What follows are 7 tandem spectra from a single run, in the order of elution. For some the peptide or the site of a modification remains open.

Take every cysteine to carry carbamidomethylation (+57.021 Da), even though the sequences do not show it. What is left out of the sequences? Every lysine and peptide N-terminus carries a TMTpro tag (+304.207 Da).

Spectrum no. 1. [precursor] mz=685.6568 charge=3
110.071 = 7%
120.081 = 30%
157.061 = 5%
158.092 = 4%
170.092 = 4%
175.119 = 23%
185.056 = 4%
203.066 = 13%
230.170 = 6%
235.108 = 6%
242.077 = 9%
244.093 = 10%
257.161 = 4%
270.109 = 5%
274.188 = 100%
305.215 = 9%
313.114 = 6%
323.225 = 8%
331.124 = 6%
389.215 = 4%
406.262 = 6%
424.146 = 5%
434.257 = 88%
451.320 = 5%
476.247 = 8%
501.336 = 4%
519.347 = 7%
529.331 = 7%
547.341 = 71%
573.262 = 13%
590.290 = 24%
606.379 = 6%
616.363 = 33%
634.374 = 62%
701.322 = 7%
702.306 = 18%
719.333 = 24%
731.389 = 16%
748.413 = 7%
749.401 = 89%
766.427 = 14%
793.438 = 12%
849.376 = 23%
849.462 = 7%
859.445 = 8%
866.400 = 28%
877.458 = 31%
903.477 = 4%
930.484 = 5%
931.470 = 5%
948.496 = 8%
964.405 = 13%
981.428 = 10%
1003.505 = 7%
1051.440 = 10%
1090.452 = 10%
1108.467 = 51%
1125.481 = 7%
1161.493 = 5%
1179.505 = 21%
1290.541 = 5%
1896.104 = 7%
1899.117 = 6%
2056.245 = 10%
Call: none found

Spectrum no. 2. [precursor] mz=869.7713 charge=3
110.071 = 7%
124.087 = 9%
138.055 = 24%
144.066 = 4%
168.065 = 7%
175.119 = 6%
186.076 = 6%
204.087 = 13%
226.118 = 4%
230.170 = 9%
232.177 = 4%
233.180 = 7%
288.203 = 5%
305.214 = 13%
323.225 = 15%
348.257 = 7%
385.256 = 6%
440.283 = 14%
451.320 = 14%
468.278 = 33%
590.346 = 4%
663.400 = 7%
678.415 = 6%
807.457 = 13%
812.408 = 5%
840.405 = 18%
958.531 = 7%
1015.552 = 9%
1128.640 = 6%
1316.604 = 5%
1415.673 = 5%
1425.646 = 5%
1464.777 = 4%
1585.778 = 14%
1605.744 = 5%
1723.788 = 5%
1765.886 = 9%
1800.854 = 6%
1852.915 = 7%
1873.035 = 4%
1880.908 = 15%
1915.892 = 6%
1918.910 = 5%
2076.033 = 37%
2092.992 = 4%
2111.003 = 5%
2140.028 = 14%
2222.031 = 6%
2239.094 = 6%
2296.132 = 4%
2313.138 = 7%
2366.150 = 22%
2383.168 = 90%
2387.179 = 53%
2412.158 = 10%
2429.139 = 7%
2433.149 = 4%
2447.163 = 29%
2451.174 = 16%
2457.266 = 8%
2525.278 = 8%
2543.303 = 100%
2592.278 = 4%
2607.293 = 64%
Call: YPIEHGIITNWDDM[Oxidation]EK with a sodium ion in place of a proton (+21.982 Da) (unlocalised)
Match confidence: 0.30
Not ruled out: none close
Peak labels: imm(H) = 110.071, intact tag = 305.214, a(1) = 440.283, y(1) = 451.320, b(1) = 468.278, y(3)-64 = 663.400, b(3) = 678.415, b(4) = 807.457, y(8)-64 = 1316.604, b(12) = 1765.886, y(12) = 1800.854, a(13) = 1852.915, b(13) = 1880.908, y(15)-64 = 2076.033, b(15)-64 = 2092.992, y(15) = 2140.028, p = 2607.293

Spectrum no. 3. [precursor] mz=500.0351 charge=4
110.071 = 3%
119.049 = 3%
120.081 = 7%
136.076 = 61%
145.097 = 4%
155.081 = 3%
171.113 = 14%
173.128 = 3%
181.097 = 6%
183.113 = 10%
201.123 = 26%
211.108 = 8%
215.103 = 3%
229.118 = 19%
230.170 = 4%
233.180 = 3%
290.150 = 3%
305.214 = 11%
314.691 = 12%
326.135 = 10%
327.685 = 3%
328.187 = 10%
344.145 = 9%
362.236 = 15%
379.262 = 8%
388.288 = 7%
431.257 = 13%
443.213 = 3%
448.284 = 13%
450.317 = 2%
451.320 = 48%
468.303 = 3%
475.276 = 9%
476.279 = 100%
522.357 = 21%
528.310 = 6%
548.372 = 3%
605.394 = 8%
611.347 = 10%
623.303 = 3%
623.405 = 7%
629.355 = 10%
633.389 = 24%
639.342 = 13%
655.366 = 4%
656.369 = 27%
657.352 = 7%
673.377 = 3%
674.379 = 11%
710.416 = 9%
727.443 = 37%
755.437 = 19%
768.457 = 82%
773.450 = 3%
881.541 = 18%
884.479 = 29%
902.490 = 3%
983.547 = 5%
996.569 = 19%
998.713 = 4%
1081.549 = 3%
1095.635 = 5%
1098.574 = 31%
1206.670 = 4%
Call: GNPTVEVD[Dehydrated]LYTAK
Match confidence: 0.30
Not ruled out: GNPTVEVDLYT[Dehydrated]AK (confidence 0.30); GNPTVE[Dehydrated]VDLYTAK (confidence 0.25)
Positional isomers that this scan does not fully resolve.
Peak labels (best match): imm(Y) = 136.076, internal TV-28 = 173.128, internal D[Dehydrated]L-28 = 183.113, internal TV = 201.123, internal D[Dehydrated]L = 211.108, internal VE = 229.118, intact tag = 305.214, internal EVD[Dehydrated] = 326.135, internal VEV = 328.187, b(1) = 362.236, a(2) = 448.284, y(1) = 451.320, b(2) = 476.279, y(2) = 522.357, y(3)-18 = 605.394, internal PTVEVD[Dehydrated] = 623.303, y(3) = 623.405, b(4)-18 = 656.369, b(4)-17 = 657.352, b(4) = 674.379, b(5)-18 = 755.437, y(4)-18 = 768.457, b(5) = 773.450, y(5)-18 = 881.541, b(6)-18 = 884.479, b(6) = 902.490, b(7)-18 = 983.547, y(6) = 996.569, b(8)-17 = 1081.549, y(7) = 1095.635, b(8) = 1098.574, y(8)-18 = 1206.670

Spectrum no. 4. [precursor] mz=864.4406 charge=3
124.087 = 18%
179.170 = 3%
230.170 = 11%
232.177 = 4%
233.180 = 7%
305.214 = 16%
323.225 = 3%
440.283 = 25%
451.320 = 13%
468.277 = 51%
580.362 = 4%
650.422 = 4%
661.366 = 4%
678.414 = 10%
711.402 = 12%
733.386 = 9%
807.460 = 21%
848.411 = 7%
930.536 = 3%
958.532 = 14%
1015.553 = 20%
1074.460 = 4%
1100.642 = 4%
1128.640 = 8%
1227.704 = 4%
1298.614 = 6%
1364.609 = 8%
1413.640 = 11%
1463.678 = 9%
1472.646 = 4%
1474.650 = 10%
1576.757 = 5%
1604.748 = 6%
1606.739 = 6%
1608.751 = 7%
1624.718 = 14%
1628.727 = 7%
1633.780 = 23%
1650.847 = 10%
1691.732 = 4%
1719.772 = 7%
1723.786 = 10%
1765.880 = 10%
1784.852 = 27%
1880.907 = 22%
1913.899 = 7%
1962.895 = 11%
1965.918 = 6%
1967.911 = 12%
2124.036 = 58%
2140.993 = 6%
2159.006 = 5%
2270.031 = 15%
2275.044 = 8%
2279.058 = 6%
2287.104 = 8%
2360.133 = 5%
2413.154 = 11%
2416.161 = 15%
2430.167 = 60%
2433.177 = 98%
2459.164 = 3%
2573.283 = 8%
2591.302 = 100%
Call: YPIEHGIITNWDDMEK with a sodium ion in place of a proton (+21.982 Da) (unlocalised)
Match confidence: 0.90
Not ruled out: none close
Peak labels: intact tag = 305.214, a(1) = 440.283, y(1) = 451.320, b(1) = 468.277, y(2) = 580.362, a(3) = 650.422, b(3) = 678.414, y(3) = 711.402, b(4) = 807.460, y(4) = 848.411, b(8) = 1227.704, y(8) = 1364.609, y(12) = 1784.852, b(13) = 1880.907, y(13) = 1913.899, y(15) = 2124.036, b(15) = 2140.993, p = 2591.302

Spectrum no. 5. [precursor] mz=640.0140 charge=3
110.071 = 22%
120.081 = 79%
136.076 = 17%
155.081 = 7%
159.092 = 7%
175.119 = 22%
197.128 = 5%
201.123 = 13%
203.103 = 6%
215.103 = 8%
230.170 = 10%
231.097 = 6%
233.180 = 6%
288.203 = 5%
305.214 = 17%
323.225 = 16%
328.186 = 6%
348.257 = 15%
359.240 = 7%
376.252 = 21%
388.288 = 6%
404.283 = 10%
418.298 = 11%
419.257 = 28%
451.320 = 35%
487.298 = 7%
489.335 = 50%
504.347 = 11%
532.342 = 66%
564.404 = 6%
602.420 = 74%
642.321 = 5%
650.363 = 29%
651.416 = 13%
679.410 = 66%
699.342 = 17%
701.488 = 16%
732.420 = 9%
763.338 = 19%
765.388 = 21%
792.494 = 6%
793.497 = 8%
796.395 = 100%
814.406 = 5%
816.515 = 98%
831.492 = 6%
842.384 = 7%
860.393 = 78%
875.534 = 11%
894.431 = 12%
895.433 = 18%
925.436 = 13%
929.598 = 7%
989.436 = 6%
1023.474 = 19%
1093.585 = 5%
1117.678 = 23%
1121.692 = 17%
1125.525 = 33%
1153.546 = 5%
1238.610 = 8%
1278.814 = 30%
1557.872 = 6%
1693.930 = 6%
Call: AILVDLEPGT[Dehydrated]M[Oxidation]DSVR
Match confidence: 0.35
Not ruled out: AILVDLEPGTM[Oxidation]DS[Dehydrated]VR (confidence 0.30); AILVDLEPGTM[Oxidation]D[Dehydrated]SVR (confidence 0.25)
Positional isomers that this scan does not fully resolve.
Peak labels (best match): y(1) = 175.119, intact tag = 305.214, internal LVD = 328.186, a(1) = 348.257, b(1) = 376.252, b(2) = 489.335, b(3) = 602.420, y(6)-64 = 642.321, y(7)-64 = 699.342, b(4) = 701.488, y(7) = 763.338, y(8)-64 = 796.395, b(5) = 816.515, y(8)-18 = 842.384, y(8) = 860.393, y(9)-64 = 925.436, b(6) = 929.598, y(9) = 989.436, y(11)-64 = 1153.546

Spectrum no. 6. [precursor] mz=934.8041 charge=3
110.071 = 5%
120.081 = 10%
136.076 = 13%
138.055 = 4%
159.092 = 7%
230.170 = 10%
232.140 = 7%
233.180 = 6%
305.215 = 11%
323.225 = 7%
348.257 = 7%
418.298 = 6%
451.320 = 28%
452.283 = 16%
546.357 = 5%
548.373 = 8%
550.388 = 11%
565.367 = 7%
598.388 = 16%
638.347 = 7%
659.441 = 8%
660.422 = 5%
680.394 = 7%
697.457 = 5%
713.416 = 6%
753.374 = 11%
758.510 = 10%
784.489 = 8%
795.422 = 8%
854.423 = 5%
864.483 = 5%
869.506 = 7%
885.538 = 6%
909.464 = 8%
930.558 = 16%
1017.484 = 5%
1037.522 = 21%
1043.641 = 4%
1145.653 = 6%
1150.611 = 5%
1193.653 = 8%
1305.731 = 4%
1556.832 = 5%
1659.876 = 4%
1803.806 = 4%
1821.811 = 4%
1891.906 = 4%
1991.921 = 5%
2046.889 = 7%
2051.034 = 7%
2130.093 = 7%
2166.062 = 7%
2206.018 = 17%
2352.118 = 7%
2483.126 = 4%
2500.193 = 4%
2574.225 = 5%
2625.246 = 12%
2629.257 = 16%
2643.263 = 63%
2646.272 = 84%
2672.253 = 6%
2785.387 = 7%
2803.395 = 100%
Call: unknown

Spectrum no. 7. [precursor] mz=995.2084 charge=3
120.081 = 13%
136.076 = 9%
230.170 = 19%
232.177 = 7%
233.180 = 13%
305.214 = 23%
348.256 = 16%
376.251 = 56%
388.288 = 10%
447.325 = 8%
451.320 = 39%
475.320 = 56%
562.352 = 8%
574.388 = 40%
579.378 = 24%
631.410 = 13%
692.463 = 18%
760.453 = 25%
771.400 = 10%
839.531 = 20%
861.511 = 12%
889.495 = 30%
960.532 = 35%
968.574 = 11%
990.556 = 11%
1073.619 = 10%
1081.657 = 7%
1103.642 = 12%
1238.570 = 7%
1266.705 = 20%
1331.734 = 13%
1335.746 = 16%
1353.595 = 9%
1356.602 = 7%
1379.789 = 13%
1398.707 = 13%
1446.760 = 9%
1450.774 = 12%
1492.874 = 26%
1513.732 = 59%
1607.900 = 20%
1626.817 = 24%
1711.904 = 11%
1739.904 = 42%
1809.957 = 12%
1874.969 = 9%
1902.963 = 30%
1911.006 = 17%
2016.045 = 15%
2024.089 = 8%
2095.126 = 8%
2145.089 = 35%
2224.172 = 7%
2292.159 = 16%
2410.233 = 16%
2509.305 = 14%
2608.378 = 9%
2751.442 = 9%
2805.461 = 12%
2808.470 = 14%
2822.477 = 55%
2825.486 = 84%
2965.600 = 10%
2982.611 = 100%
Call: AVVGEEALTSDDLLYLEFLQK + a sodium ion in place of a proton (+21.982 Da) (site open)
Match confidence: 0.90
Not ruled out: none close
Protein match: V-type proton ATPase subunit B, brain isoform (Atp6v1b2, P62815)
Taxon: Rattus norvegicus
Peak labels: imm(F) = 120.081, imm(Y) = 136.076, intact tag = 305.214, a(1) = 348.256, b(1) = 376.251, a(2) = 447.325, y(1) = 451.320, b(2) = 475.320, y(2)-17 = 562.352, b(3) = 574.388, y(2) = 579.378, b(4) = 631.410, y(3) = 692.463, b(5) = 760.453, y(4) = 839.531, b(6) = 889.495, b(7) = 960.532, y(5) = 968.574, b(8) = 1073.619, y(6) = 1081.657, b(11) = 1398.707, b(12) = 1513.732, b(13) = 1626.817, a(14) = 1711.904, b(14) = 1739.904, y(12) = 1809.957, a(15) = 1874.969, b(15) = 1902.963, y(13) = 1911.006, b(16) = 2016.045, y(14) = 2024.089, y(15) = 2095.126, b(17) = 2145.089, y(16) = 2224.172, b(18) = 2292.159, y(18) = 2410.233, y(19) = 2509.305, y(20) = 2608.378

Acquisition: Source species: Rattus norvegicus. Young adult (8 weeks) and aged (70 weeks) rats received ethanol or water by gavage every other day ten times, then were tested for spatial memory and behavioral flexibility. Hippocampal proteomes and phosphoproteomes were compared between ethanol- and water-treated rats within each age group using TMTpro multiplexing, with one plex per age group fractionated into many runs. Sample conditions: material: hippocampus; time: aged (70 weeks old at start); tmt mix: ethanol gavage and water gavage rats; fraction: 24. Digestion protease: trypsin. Run on Q Exactive HF.